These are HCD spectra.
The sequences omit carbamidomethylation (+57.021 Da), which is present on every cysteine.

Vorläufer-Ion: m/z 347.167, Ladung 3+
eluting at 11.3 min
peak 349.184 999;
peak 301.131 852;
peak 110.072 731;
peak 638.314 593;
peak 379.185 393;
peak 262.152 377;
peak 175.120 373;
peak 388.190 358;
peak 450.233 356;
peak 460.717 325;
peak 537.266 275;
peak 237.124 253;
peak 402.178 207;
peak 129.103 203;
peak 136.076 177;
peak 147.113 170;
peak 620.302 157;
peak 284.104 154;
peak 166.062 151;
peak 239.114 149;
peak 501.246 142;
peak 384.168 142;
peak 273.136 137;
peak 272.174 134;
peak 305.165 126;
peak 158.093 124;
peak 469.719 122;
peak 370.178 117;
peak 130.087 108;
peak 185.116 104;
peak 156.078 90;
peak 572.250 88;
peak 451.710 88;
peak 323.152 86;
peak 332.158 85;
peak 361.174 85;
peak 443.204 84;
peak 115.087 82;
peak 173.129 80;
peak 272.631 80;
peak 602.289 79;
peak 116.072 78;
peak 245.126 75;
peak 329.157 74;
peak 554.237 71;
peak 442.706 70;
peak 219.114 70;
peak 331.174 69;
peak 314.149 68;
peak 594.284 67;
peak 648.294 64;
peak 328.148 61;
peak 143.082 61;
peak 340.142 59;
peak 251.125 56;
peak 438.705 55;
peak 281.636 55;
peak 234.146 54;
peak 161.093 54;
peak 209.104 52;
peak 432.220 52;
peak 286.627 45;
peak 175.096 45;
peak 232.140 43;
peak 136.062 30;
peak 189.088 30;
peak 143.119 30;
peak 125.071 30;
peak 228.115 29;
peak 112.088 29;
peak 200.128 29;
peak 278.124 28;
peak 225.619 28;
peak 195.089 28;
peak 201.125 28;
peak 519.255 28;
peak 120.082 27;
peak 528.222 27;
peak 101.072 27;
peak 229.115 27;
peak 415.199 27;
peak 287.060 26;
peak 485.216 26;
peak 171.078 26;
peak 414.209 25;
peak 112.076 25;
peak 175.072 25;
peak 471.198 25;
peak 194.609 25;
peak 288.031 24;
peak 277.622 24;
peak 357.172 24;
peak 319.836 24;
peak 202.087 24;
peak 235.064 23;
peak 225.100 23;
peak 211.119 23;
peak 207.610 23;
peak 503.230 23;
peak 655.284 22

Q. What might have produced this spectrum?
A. TYHTSTSSR (0.99)

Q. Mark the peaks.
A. 110.072 imm(H), 112.088 imm(R-NH3), 136.076 imm(Y), 158.093 y1-NH3, 161.093 internal-TS-CO, 171.078 internal-TS-H2O, 175.072 internal-SS, 175.096 y3++, 175.120 y1, 189.088 internal-TS, 211.119 internal-HT-CO, 225.619 y4++, 237.124 a2, 239.114 internal-HT, 245.126 y2-NH3, 262.152 y2, 273.136 internal-YH-CO, 286.627 b5-H2O++, 301.131 internal-YH, 331.174 y3-H2O, 332.158 y3-NH3, 349.184 y3, 379.185 y7-H2O++, 384.168 b3-H2O, 388.190 y7++, 402.178 b3, 432.220 y4-H2O, 450.233 y4, 460.717 y8-H2O++, 469.719 y8++, 485.216 b4-H2O, 503.230 b4, 519.255 y5-H2O, 537.266 y5, 572.250 b5-H2O, 620.302 y6-H2O, 638.314 y6

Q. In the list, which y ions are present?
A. y1, y2, y3, y4, y5, y6, y7 and y8.

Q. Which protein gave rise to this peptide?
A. Cell surface A33 antigen (GPA33, Q99795), residues 44 to 52.

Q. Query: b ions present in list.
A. b3 and b4.